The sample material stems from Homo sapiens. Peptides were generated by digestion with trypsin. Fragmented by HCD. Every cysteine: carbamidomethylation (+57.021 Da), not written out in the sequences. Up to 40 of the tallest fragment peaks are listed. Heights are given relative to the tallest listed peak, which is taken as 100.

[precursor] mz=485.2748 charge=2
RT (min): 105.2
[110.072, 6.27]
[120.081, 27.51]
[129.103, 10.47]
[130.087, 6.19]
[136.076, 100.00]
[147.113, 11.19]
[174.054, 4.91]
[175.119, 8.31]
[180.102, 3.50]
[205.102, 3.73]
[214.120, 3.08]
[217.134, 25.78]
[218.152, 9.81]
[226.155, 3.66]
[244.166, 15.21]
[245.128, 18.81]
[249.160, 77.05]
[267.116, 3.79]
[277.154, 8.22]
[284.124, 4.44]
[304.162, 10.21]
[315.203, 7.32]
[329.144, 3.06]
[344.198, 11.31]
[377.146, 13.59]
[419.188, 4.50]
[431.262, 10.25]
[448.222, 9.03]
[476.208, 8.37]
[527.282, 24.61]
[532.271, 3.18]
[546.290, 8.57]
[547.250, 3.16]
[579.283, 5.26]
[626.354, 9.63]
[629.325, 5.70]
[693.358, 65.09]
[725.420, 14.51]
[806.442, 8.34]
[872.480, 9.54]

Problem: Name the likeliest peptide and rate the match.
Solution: PFVVPDAPK [0.99]

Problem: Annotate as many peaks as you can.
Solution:
| m/z | ion |
|---|---|
| 120.08 | imm. F |
| 217.13 | a2 |
| 527.28 | y5 |
| 245.13 | b2 |
| 244.17 | y2 |
| 725.42 | y7 |
| 344.20 | b3 |
| 147.11 | y1 |
| 129.10 | y1-H2O |
| 626.35 | y6 |
| 872.48 | y8 |
| 315.20 | y3 |
| 130.09 | y1-NH3 |
| 284.12 | int PDA |
| 226.16 | y2-H2O |

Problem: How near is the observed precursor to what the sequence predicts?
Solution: The computed m/z is 485.2738; the error is therefore +2.0 ppm.

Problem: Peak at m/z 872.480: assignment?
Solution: m/z 872.480, ion y8, the last 8 residues (FVVPDAPK), charge 1+.

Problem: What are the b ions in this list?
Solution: b2 and b3.

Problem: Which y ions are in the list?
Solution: y1, y2, y3, y5, y6, y7 and y8.